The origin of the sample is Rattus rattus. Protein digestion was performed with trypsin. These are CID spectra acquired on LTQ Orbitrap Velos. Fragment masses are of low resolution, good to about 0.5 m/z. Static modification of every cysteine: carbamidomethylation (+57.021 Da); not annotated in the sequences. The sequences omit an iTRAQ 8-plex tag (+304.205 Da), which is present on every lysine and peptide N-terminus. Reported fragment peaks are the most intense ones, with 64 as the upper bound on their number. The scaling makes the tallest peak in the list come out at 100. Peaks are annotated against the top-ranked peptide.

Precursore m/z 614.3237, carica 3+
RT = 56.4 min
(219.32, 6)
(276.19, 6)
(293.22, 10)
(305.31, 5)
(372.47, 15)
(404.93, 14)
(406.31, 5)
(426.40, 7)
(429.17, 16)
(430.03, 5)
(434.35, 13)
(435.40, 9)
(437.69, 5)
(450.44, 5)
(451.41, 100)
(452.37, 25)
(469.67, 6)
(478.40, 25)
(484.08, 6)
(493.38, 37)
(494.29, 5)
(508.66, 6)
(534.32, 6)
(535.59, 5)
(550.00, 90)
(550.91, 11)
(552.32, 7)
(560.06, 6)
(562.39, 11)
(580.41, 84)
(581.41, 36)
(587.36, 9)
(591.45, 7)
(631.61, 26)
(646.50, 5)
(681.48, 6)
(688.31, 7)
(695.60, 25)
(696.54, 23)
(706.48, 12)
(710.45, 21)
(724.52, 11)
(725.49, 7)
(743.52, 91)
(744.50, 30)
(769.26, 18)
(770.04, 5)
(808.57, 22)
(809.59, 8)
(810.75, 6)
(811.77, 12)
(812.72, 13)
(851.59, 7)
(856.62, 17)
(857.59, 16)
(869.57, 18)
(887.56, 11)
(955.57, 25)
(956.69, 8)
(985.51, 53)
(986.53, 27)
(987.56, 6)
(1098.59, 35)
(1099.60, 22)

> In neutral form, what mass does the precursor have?
1839.949 Da, i.e. (m/z − 1.00728) × 3.

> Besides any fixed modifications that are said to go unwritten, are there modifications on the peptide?
Yes, it has oxidation on M1.

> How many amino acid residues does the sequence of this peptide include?
Number of residues: 9.

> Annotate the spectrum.
451.41 = y1 | 580.41 = y2 | 743.52 = y3 | 372.47 = y3^2 | 856.62 = y4 | 695.60 = y8^2 | 710.45 = b3 | 985.51 = b5 | 1098.59 = b6 | 550.00 = b6^2 | 631.61 = b7^2 | 434.35 = y1-NH3 | 562.39 = y2-H2O | 429.17 = y4^2 or b4^2 | 744.50 = y3 iso1 | 986.53 = b5 iso1 | 1099.60 = b6 iso1

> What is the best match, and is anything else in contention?
M(+15.99)EEFQIYEK
Probability correct: 99%